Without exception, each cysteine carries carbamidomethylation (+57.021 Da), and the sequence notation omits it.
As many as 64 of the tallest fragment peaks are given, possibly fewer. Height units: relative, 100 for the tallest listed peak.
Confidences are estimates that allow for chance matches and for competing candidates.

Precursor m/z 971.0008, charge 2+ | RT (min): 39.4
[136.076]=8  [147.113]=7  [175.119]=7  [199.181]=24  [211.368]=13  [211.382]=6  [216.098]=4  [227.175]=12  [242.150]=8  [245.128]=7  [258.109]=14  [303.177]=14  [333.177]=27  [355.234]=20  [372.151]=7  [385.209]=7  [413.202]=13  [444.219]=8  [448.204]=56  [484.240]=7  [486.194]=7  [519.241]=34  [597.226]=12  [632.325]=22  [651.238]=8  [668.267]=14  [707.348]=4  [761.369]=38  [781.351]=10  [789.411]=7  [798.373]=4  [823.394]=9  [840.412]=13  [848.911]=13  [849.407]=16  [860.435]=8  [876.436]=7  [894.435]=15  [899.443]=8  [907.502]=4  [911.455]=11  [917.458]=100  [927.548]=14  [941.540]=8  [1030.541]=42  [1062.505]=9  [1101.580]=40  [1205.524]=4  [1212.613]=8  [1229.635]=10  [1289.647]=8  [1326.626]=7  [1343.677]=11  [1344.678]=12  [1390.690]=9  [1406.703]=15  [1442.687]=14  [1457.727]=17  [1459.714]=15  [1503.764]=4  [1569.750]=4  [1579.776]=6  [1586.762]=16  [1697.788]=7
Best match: IIQENNQAIGVELAN[Deamidated]GEK
Estimated probability: 99%
Mods: deamidation on N15; Formula: C82H137N23O31; Calculated mass: 1939.9851 Da; Precursor error: +1.0 ppm; Explained intensity: 68%; Bond coverage: 15 of 17; Source protein: prolycopene isomerase (sll0033, Q55455); Location: 261-278; Species: Synechocystis sp.; Precursor neutral mass: 1939.987 Da
Marked peaks:
147.113 → y(1)+
199.181 → a(2)+
227.175 → b(2)+
242.150 → int(IQ)
258.109 → int(QE)
333.177 → y(3)+
355.234 → b(3)+
372.151 → int(QEN)
448.204 → y(4)+
486.194 → int(QENN)
519.241 → y(5)+
632.325 → y(6)+
761.369 → y(7)+
823.394 → b(7)-NH3+
848.911 → y(16)-H2O++
849.407 → y(16)-NH3++
860.435 → y(8)+
894.435 → b(8)-NH3+
899.443 → y(9)-H2O+
911.455 → b(8)+
917.458 → y(9)+
1030.541 → y(10)+
1101.580 → y(11)+
1212.613 → y(12)-NH3+
1229.635 → y(12)+
1343.677 → y(13)+
1344.678 → y(13)+ 13C
1457.727 → y(14)+
1569.750 → y(15)-NH3+
1586.762 → y(15)+
1697.788 → y(16)-NH3+

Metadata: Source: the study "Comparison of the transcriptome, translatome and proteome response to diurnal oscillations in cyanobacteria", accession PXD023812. The material is from Synechocystis sp. PCC 6803 substr. GT-I. Conditions of this sample: strain: PCC 6803 substrain GT-I; material: cells; medium: BG-11; setting: turbidostat photobioreactor, artificial day-night light regime, 7% CO2. Protein cleavage by trypsin. The mass spectrometer used was Q Exactive HF, with HCD as the fragmentation method.